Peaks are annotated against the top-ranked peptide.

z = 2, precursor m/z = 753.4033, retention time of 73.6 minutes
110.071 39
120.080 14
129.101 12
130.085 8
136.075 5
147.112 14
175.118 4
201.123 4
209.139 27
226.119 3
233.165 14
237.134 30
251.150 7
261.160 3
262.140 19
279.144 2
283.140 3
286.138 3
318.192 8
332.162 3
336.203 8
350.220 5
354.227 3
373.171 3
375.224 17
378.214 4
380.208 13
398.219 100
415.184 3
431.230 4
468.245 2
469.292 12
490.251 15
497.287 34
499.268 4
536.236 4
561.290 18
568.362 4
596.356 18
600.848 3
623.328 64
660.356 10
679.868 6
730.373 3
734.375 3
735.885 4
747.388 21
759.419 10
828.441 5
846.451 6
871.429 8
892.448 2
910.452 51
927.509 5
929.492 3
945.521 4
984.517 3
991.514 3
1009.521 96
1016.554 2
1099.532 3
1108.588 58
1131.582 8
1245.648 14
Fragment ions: 147.112 is y1, 262.140 is y2, 375.224 is y3, 490.251 is y4, 561.290 is y5, 660.356 is y6, 747.388 is y7, 910.452 is y8, 1009.521 is y9, 1108.588 is y10, 1245.648 is y11, 623.328 is y11(2+), 679.868 is y12(2+), 261.160 is b2, 398.219 is b3, 497.287 is b4, 596.356 is b5, 759.419 is b6, 846.451 is b7, 945.521 is b8, 1016.554 is b9, 1131.582 is b10, 129.101 is y1-H2O, 130.085 is y1-NH3, 892.448 is y8-H2O, 991.514 is y9-H2O, 828.441 is b7-H2O, 927.509 is b8-H2O, 233.165 is a2, 469.292 is a4, 568.362 is a5, 209.139 is int HV-CO, 237.134 is int HV, 251.150 is int LH, 286.138 is int VAD, 336.203 is int HVV, 350.220 is int LHV, 373.171 is int SVAD, 415.184 is int ADLD, 499.268 is int HVVY, 110.071 is imm. H, 120.080 is imm. F, 136.075 is imm. Y
Assignment: FLHVVYSVADLDK (prob. 0.99)
Calculated mass: 1504.7926 Da; Share of listed intensity explained: 90%; Cleavages seen: 12 of 12; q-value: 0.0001; Source protein: lactoylglutathione lyase (KIW84_050742, A0A9D4WKA8); Residues: 93-105; Order not shown by the fragments: none

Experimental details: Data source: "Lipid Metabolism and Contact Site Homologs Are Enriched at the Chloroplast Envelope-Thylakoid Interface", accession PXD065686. The sample comes from Lathyrus oleraceus. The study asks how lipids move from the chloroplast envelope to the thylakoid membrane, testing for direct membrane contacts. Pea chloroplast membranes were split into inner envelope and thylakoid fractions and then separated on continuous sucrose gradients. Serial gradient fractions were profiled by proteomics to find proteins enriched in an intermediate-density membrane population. Sample conditions: material: chloroplast membrane fraction; extract: sucrose gradient membrane fraction, in-gel tryptic digest. Protein digestion was performed with trypsin. Instrument: Orbitrap Eclipse.